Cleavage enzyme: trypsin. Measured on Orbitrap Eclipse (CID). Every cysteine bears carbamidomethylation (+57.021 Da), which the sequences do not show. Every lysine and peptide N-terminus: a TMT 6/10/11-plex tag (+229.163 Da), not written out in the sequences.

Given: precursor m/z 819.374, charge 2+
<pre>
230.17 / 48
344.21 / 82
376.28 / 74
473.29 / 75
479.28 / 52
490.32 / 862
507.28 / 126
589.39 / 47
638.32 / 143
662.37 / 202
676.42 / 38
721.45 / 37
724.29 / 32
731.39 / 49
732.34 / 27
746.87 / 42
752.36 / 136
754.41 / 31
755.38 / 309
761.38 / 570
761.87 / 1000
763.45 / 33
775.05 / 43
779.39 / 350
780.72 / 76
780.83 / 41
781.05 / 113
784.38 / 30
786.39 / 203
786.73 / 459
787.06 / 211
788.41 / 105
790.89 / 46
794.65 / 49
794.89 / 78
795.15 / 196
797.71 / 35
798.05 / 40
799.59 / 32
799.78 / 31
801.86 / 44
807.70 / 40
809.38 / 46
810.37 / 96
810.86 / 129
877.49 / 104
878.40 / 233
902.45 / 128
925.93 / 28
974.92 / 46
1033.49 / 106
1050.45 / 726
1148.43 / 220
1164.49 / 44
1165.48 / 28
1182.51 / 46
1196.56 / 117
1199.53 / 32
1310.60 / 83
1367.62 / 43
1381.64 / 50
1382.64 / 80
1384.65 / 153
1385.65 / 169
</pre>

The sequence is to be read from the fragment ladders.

Precursor: m/z 819.374; charge: 2+; neutral mass: 1636.733 Da.

y series, read from the C-terminus, starting from water plus a proton (19.018):
y1 376.28: +357.26 = K(+229.16)
y2 490.32: +114.04 = N
y4 662.37: +172.05 = possibly D + G (order not shown)
Delta mass, final y ion to intact peptide (MH+): 975.37 = a gap, left open

From the N-terminus, the b series, with one proton (1.007) as its origin:
b1 344.21: +343.20 = N with the terminal +229.16
b2 507.28: +163.07 = Y
b3 638.32: +131.04 = M
b4 752.36: +114.04 = N
b5 809.38: +57.02 = G
b 1148.43: +339.05 = a gap, left open
Delta mass, final b ion to full peptide (MH+ minus water): 471.30 = possibly K(+229.16) + N (order not shown)

Joining the ladders at b 809.38 and y 662.37: 167.00 = S(+79.97)

These singly charged ions give only part of the sequence: NYMNGS(ph){172.05}NK.

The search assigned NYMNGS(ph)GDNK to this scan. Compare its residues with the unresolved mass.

172.05 Da is GD, whose residues add up to 172.048.
The whole peptide comes to 1636.732 Da, against 1636.733 measured.

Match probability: 0.99
Fragment ions: whole tag = 230.17 | b1+ = 344.21 | y1+ = 376.28 | y2-NH3+ = 473.29 | a2+ = 479.28 | y2+ = 490.32 | b2+ = 507.28 | b3+ = 638.32 | y4+ = 662.37 | y5-H3PO4+ = 731.39 | b4+ = 752.36 | y6-H3PO4+ = 788.41 | b5+ = 809.38 | p-H2O++ = 810.37 | p-NH3++ = 810.86 | b6-H3PO4+ = 878.40 | y7-H3PO4+ = 902.45 | y8-H3PO4+ = 1033.49 | b8-H3PO4+ = 1050.45 | b8+ = 1148.43 | b9-H3PO4+ = 1164.49 | y9-H3PO4+ = 1196.56